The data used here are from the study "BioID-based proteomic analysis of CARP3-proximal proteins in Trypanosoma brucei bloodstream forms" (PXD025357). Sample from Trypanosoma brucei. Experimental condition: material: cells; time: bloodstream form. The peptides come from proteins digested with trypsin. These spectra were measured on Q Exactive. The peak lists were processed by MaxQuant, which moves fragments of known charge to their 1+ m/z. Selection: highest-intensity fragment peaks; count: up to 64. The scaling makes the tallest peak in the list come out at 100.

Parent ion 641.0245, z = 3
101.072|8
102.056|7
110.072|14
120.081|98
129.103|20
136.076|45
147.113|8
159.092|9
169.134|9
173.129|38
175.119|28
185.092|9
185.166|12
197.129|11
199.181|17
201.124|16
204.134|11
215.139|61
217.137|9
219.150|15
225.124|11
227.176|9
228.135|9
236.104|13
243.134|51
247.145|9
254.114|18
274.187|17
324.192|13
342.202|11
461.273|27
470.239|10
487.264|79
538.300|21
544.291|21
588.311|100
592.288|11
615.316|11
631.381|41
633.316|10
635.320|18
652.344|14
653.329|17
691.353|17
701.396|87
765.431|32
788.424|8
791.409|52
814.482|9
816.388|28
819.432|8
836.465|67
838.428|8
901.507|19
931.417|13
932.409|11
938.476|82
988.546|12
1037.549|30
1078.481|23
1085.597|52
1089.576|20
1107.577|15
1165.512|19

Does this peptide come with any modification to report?
No modification to report.

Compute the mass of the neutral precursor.
1920.052 Da; that is (m/z − 1.00728) times 3.

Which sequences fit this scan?
* KYVFNLAPSSLLTPNTR [99%]

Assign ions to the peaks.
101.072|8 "unknown"
102.056|7 "unknown"
110.072|14 "unknown"
120.081|98 "imm(F)"
129.103|20 "unknown"
136.076|45 "imm(Y)"
147.113|8 "unknown"
159.092|9 "unknown"
169.134|9 "unknown"
173.129|38 "SL-CO internal"
175.119|28 "y1"
185.092|9 "PS internal"
185.166|12 "unknown"
197.129|11 "LT-H2O internal"
199.181|17 "LL-CO internal"
201.124|16 "SL internal"
204.134|11 "unknown"
215.139|61 "LT internal"
217.137|9 "unknown"
219.150|15 "VF-CO internal"
225.124|11 "unknown"
227.176|9 "LL internal"
228.135|9 "NL internal"
236.104|13 "unknown"
243.134|51 "unknown"
247.145|9 "VF internal"
254.114|18 "unknown"
274.187|17 "unknown"
324.192|13 "unknown"
342.202|11 "unknown"
461.273|27 "unknown"
470.239|10 "y4-NH3"
487.264|79 "y4"
538.300|21 "b4"
544.291|21 "unknown"
588.311|100 "y5"
592.288|11 "unknown"
615.316|11 "unknown"
631.381|41 "unknown"
633.316|10 "unknown"
635.320|18 "b5-NH3"
652.344|14 "b5"
653.329|17 "unknown"
691.353|17 "unknown"
701.396|87 "y6"
765.431|32 "b6"
788.424|8 "unknown"
791.409|52 "unknown"
814.482|9 "y7"
816.388|28 "unknown"
819.432|8 "b7-NH3"
836.465|67 "b7"
838.428|8 "unknown"
901.507|19 "y8"
931.417|13 "unknown"
932.409|11 "unknown"
938.476|82 "unknown"
988.546|12 "y9"
1037.549|30 "unknown"
1078.481|23 "unknown"
1085.597|52 "y10"
1089.576|20 "b10-H2O"
1107.577|15 "b10"
1165.512|19 "unknown"

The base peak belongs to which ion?
Peak m/z 588.311 -> y5: the last 5 residues (TPNTR), charge 1+.

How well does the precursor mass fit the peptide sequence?
The calculated value is m/z 641.0229, and the resulting error is +2.5 ppm.